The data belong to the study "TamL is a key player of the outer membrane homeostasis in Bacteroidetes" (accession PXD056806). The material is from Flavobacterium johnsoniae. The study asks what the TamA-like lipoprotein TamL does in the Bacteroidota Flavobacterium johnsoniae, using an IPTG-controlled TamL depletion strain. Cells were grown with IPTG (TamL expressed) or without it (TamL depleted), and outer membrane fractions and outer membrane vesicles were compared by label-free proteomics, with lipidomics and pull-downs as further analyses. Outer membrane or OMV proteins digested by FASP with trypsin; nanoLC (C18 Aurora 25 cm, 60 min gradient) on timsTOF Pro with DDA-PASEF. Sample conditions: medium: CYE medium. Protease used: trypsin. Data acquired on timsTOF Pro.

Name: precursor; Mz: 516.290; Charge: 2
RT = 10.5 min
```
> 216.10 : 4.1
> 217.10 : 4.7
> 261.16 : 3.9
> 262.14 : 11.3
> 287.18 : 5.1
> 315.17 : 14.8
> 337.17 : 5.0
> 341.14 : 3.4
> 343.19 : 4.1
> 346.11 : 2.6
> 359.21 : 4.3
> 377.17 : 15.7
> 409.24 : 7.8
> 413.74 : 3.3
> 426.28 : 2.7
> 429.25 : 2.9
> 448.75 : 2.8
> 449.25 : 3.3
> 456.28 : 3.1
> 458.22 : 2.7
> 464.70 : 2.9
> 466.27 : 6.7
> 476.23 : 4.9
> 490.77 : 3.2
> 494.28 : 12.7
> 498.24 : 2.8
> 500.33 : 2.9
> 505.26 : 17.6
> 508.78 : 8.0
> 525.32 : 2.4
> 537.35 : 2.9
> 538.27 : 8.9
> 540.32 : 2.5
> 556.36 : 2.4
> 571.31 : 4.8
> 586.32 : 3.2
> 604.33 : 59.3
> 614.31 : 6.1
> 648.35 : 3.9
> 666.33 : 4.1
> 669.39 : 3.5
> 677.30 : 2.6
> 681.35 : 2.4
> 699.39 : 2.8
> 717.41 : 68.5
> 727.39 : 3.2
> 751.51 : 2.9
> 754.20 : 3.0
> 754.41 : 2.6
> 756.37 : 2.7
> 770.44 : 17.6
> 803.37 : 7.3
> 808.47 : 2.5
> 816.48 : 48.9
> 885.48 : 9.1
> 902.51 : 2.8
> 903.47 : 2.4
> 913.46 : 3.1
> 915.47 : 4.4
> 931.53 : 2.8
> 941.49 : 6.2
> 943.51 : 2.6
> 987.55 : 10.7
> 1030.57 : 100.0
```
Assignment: TNVLVKDDK
ID confidence: high, 99%
Modifications: none
Calculated monoisotopic mass: 1030.5659 Da
Intensity explained: 49%
Backbone bonds with an ion: 7 of 8
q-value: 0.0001
From protein: SusD family protein (SAMN05444388_11092, A0A1M5SQE6)
Location: 464-472
Precursor neutral mass: 1030.565 Da
Order not shown by the fragments: T1-N2
Labelled peaks: b2 at 216.10; y2 at 262.14; a3 at 287.18; b3 at 315.17; y6++ at 359.21; y3 at 377.17; internal-LVKD at 456.28; internal-VKDD at 458.22; y4 at 505.26; y5-H2O at 586.32; y5 at 604.33; y6-H2O at 699.39; y6 at 717.41; b7 at 770.44; y7 at 816.48; b8 at 885.48